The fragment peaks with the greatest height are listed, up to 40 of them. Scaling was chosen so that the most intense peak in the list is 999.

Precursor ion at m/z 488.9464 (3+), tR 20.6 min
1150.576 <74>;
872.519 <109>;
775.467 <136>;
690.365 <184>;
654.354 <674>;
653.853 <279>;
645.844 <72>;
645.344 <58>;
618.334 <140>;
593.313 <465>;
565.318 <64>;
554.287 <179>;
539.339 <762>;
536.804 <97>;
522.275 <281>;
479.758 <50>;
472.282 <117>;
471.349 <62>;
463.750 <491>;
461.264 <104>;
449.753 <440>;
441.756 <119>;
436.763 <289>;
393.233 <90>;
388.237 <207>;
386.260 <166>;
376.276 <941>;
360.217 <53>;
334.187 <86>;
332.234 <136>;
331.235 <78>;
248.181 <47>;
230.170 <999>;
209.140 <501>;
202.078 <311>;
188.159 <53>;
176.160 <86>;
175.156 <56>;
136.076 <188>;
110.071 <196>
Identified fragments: y4 = 775.47, y4^2 = 388.24, y5 = 872.52, y5^2 = 436.76, y6^2 = 472.28, y7^2 = 536.80, b1 = 393.23, b2 = 522.28, b3 = 593.31, b4 = 690.37, a3 = 565.32, imm(H) = 110.07, imm(Y) = 136.08, intact tag = 230.17
Best hit: (+229.16)-YEAPHYK(+229.16)V
Match confidence: strong, 95%
Modifications: a TMT 6/10/11-plex tag on the N-terminus and a TMT 6/10/11-plex tag on K7
Formula: C64[13C]8H107N13[15N]2O17
Theoretical neutral mass: 1463.8178 Da
Explained intensity: 36%
Bond coverage: 4 of 7
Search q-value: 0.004
Residues whose order the peaks leave open: H5-V8

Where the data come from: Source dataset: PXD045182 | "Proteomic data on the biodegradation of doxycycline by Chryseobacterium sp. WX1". Sample species: Chryseobacterium sp. P567. Experimental condition: strain: WX1; material: cells; time: 24 h; medium: doxycycline degradation medium. Peptides were produced with trypsin as the protease. Instrument: Orbitrap Exploris 480, HCD.